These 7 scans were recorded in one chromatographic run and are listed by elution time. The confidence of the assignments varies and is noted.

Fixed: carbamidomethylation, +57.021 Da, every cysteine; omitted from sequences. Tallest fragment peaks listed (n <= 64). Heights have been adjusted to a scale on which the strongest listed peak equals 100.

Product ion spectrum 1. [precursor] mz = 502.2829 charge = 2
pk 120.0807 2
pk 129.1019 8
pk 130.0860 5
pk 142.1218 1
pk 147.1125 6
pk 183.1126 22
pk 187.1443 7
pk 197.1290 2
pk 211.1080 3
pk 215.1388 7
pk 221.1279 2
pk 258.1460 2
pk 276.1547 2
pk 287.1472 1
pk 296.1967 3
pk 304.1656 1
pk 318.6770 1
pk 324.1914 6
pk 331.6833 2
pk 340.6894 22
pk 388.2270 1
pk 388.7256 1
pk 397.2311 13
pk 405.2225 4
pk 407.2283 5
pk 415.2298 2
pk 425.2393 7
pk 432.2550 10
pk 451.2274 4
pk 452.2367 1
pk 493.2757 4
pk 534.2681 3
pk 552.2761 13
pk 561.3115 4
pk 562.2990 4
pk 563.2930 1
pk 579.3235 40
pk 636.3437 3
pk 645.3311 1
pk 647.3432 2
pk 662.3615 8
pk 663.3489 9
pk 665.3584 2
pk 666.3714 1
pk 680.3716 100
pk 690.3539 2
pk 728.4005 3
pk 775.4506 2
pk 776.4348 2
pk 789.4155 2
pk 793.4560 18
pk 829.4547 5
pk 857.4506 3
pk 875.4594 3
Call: [Glu->pyro-Glu]-EVITFREK
Reliability: moderate, 75%
Observed mass: 1002.551 Da
Peaks accounted for:
- imm F, 120.0807
- y1-H2O, 129.1019
- y1-NH3, 130.0860
- y1, 147.1125
- a2, 183.1126
- int IT-CO, 187.1443
- int IT-H2O, 197.1290
- b2, 211.1080
- int IT, 215.1388
- y2-H2O, 258.1460
- y2, 276.1547
- a3, 296.1967
- b3, 324.1914
- y5-H2O^2, 331.6833
- y5^2, 340.6894
- y6-H2O^2, 388.2270
- y6-H2O^2 iso1, 388.7256
- y6^2, 397.2311
- int TFR, 405.2225
- b4-H2O, 407.2283
- y3-NH3, 415.2298
- b4, 425.2393
- y3, 432.2550
- parent-H2O^2, 493.2757
- int TFRE, 534.2681
- y4-H2O, 561.3115
- y4-NH3, 562.2990
- y4, 579.3235
- y5-H2O, 662.3615
- y5-NH3, 663.3489
- y5, 680.3716
- y6-H2O, 775.4506
- y6-NH3, 776.4348
- y6, 793.4560
- a7, 829.4547
- b7, 857.4506

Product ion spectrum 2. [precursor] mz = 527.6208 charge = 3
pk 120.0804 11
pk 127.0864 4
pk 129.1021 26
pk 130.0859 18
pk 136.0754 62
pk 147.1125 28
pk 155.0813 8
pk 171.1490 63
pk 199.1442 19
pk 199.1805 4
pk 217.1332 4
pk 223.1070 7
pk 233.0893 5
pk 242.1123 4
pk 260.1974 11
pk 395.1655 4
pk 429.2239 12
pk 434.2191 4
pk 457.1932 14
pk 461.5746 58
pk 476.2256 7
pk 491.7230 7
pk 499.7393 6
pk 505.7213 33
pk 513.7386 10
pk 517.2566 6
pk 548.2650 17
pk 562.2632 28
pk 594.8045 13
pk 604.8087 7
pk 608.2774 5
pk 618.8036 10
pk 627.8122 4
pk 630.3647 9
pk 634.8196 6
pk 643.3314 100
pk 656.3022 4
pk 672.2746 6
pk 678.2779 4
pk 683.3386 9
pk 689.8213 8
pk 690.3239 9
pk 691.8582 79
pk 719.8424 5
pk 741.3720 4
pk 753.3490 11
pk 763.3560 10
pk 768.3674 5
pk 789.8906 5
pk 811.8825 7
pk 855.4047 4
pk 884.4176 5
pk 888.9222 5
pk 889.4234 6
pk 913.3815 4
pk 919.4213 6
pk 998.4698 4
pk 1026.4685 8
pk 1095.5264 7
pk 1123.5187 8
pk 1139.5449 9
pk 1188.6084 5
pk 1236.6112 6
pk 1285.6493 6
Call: VVPPSGREEPCLLK
Reliability: strong, 90%
Modified residues: only the fixed ones
Precursor error: +0.9 ppm
Explained intensity: 53%
Observed mass: 1579.841 Da
Peaks accounted for:
- y1-H2O, 129.1021
- y1-NH3, 130.0859
- y1, 147.1125
- a2, 171.1490
- b2, 199.1442
- int PSG, 242.1123
- y2, 260.1974
- y11^3, 429.2239
- y12^3, 461.5746
- y10^2, 594.8045
- y5, 630.3647
- y11-NH3^2, 634.8196
- y11^2, 643.3314
- int PSGREE, 656.3022
- y12-NH3^2, 683.3386
- y12^2, 691.8582
- y10, 1188.6084
- y11, 1285.6493

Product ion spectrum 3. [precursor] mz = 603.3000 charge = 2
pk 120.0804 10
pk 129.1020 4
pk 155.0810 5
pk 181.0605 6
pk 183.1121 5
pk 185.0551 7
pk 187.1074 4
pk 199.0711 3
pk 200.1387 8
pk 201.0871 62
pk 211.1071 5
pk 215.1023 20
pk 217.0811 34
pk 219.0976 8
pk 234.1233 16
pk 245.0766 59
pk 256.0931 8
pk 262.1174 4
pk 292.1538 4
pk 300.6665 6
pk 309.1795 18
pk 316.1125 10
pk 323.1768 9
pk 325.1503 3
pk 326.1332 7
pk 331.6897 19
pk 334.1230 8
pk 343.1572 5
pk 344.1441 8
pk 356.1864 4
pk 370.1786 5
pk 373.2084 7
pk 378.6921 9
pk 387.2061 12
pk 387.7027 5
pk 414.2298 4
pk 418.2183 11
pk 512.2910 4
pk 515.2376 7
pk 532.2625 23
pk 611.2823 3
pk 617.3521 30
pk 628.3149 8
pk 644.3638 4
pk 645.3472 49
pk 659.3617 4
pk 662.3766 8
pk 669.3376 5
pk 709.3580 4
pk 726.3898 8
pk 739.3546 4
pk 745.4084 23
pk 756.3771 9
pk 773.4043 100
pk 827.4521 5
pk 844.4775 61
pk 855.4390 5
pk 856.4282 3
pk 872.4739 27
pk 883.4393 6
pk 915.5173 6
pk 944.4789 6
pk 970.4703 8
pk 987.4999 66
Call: NFRNIQVDEA
Reliability: very strong, 99%
Modified residues: none
Precursor error: +1.5 ppm
Explained intensity: 79%
Observed mass: 1204.585 Da
Peaks accounted for:
- imm F, 120.0804
- int VD-CO, 187.1074
- y2-H2O, 201.0871
- int VD, 215.1023
- int DE-CO, 217.0811
- y2, 219.0976
- a2, 234.1233
- int DE, 245.0766
- b2, 262.1174
- y3-H2O, 316.1125
- b5^2, 323.1768
- int VDE-H2O, 326.1332
- y3, 334.1230
- int VDE, 344.1441
- b6-NH3^2, 378.6921
- b6^2, 387.2061
- b3, 418.2183
- int RNIQ, 512.2910
- b4-NH3, 515.2376
- b4, 532.2625
- a5, 617.3521
- b5-NH3, 628.3149
- b5, 645.3472
- a6, 745.4084
- b6-NH3, 756.3771
- b6, 773.4043
- a7, 844.4775
- b7-NH3, 855.4390
- b7, 872.4739
- y8, 944.4789
- b8-NH3, 970.4703
- b8, 987.4999

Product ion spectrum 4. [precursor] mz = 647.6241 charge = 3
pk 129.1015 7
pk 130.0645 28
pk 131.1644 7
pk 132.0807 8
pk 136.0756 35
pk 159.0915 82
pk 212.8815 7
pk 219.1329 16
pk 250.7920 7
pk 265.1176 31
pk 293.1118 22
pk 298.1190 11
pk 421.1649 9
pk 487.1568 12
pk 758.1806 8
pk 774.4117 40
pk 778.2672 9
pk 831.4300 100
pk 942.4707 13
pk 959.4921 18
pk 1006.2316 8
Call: YEQGTGCWQGPNRSTTV
Reliability: strong, 90%
Modified residues: only the fixed ones
Precursor error: +1.1 ppm
Explained intensity: 78%
Observed mass: 1939.850 Da
Peaks accounted for:
- imm Y, 136.0756
- imm W, 159.0915
- y2, 219.1329
- a2, 265.1176
- b2, 293.1118
- b3, 421.1649
- y7, 774.4117
- b7-H2O, 778.2672
- y8, 831.4300
- y9-NH3, 942.4707
- y9, 959.4921

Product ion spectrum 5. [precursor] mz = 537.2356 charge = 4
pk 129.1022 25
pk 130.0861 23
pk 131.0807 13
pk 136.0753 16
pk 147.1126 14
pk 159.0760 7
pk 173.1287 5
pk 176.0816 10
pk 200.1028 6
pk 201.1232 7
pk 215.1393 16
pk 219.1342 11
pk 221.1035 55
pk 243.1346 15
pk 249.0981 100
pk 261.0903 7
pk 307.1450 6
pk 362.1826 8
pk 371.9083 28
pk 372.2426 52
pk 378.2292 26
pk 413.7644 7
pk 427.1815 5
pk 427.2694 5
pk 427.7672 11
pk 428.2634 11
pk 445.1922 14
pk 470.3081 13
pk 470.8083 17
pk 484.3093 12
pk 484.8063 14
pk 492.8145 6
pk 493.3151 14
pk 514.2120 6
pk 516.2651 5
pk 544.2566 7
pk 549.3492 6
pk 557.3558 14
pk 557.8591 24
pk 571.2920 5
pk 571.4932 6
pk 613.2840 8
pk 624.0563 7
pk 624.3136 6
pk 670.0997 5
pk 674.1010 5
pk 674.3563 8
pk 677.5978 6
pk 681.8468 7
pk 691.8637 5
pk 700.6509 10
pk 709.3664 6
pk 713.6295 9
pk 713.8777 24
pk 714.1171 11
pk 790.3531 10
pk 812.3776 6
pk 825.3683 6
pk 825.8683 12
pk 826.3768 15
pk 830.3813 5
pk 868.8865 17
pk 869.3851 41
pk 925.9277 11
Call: LESDVSAQMEYCRTPCTV
Reliability: strong, 85%
Modified residues: only the fixed ones
Precursor error: -2.0 ppm
Explained intensity: 13%
Observed mass: 2144.913 Da
Peaks accounted for:
- imm Y, 136.0753
- y2-H2O, 201.1232
- a2, 215.1393
- y2, 219.1342
- b2, 243.1346
- b4-H2O, 427.1815
- b4, 445.1922
- a5, 516.2651
- b5, 544.2566
- b6-H2O, 613.2840
- b8-H2O, 812.3776
- b8, 830.3813

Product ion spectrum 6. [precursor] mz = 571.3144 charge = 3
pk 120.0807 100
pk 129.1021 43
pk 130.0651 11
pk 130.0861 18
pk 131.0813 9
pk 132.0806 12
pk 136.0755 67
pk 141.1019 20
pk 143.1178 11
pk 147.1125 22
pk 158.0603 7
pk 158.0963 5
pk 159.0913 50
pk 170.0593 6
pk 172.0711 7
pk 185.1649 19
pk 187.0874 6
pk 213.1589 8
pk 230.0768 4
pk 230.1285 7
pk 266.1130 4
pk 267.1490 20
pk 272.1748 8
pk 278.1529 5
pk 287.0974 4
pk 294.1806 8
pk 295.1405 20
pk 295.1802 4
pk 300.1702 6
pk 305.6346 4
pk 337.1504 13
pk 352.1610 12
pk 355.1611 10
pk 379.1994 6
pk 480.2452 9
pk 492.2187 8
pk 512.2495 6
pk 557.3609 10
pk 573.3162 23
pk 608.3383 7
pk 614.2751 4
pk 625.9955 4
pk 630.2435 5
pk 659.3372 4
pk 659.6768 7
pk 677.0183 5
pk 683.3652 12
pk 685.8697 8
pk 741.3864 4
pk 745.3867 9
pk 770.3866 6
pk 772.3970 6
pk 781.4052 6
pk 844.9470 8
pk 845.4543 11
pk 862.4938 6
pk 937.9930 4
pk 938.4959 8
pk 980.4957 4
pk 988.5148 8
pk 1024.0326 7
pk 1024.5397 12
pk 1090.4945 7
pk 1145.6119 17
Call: VLEGPAPWGFRLQGGK
Reliability: moderate, 80%
Observed mass: 1710.921 Da
Peaks accounted for:
- imm F, 120.0807
- y1-H2O, 129.1021
- y1-NH3, 130.0861
- y3^2, 131.0813
- y1, 147.1125
- imm W, 159.0913
- a2, 185.1649
- b2, 213.1589
- int EGPA, 355.1611
- y10^2, 573.3162
- y13^2, 685.8697
- y14-H2O^2, 741.3864
- y8-NH3, 845.4543
- y8, 862.4938
- y10, 1145.6119

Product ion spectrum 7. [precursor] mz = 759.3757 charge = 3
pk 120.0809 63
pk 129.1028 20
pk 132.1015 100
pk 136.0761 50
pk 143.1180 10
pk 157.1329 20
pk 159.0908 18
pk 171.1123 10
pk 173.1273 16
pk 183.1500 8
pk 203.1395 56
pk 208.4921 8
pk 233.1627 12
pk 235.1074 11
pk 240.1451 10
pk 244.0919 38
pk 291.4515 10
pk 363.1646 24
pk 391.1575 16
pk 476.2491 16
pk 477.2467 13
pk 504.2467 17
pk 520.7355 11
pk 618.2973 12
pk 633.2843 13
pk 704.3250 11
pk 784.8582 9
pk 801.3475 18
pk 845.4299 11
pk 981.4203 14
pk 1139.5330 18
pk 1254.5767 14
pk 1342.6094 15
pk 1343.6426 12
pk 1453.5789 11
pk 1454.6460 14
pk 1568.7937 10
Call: AGDFLEANYMNLQRSYTVAI
Reliability: strong, 90%
Modified residues: none
Precursor error: +4.8 ppm
Explained intensity: 62%
Observed mass: 2275.105 Da
Peaks accounted for:
- imm F, 120.0809
- y1, 132.1015
- imm Y, 136.0761
- int VA-CO, 143.1180
- int VA, 171.1123
- y2, 203.1395
- b3, 244.0919
- a4, 363.1646
- b4, 391.1575
- a5, 476.2491
- b5, 504.2467
- b6, 633.2843
- b7, 704.3250
- b8-NH3, 801.3475
- b9, 981.4203

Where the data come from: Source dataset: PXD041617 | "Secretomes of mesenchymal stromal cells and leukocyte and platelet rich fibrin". Source species: Homo sapiens. The study compares the secreted proteome of human bone marrow mesenchymal stromal cells with that of leukocyte- and platelet-rich fibrin, an established growth-factor therapy, in the context of wound healing and regeneration. Conditioned media from three donors per group were analysed by label-free quantitative proteomics, with an additional pooled sample per group. Conditioned media (48 h supplement-free culture or L-PRF), 3 kDa ultrafiltration, BCA assay, 10 µg protein trypsin digested; 0.5 µg peptides on Ultimate 3000 nano-LC with Orbitrap Exploris 480, label-free quantitation. Sample details: material: L-PRF conditioned medium; extract: conditioned medium, 3 kDa ultrafiltration. Digest: trypsin. Precursors were fragmented using HCD.